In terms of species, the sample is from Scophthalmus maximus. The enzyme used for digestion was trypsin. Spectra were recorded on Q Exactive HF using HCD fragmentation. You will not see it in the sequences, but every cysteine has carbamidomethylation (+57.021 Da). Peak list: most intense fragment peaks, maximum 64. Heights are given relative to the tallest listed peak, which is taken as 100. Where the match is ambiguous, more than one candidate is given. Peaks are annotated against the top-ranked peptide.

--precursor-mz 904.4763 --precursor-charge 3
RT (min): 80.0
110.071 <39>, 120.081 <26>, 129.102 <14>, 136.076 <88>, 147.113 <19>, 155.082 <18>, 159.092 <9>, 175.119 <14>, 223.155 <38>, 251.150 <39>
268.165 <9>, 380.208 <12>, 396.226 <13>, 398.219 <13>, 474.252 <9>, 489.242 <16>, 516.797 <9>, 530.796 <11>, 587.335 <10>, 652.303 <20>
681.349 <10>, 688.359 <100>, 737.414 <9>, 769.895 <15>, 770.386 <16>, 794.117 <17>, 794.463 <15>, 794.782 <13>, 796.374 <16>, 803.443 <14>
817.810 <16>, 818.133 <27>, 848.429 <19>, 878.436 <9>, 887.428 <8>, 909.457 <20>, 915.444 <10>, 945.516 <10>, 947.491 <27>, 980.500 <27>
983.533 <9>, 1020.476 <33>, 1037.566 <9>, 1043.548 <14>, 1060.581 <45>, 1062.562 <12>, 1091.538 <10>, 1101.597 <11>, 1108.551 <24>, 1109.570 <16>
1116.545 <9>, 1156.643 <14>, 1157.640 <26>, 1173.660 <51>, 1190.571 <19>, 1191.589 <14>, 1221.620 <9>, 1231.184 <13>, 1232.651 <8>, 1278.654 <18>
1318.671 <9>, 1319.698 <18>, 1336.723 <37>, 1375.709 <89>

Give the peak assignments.
mz,ion
147.113,y1 +K
681.349,y5
796.374,y6 +D
909.457,y7 +L
980.500,y8 +A
1108.551,y9 +Q
1278.654,y11 +GL
1375.709,y12 +P
688.359,y12++
769.895,y13++ +Y
803.443,b7
947.491,b9 +SG
474.252,b9++
1060.581,b10 +L
530.796,b10++
1173.660,b11 +L
587.335,b11++
1336.723,b12 +Y
129.102,y1-H2O
1091.538,y9-NH3
1043.548,b10-NH3
1156.643,b11-NH3
1319.698,b12-NH3
155.082,PG internal
268.165,PGL internal
396.226,PGLQ internal
110.071,H immonium
136.076,Y immonium

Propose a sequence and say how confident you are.
QVDHPLLSGLLYPGLQALDEEYLK
Chance of being right: 90%
Competing matches: none
Likely also present: MGADGLALWFTTEQGLDGPVYGAADR (3+, m/z 904.43): y1 175.119, y5 489.242, y6 652.303, y8 848.429, b9 915.444, y10 1020.476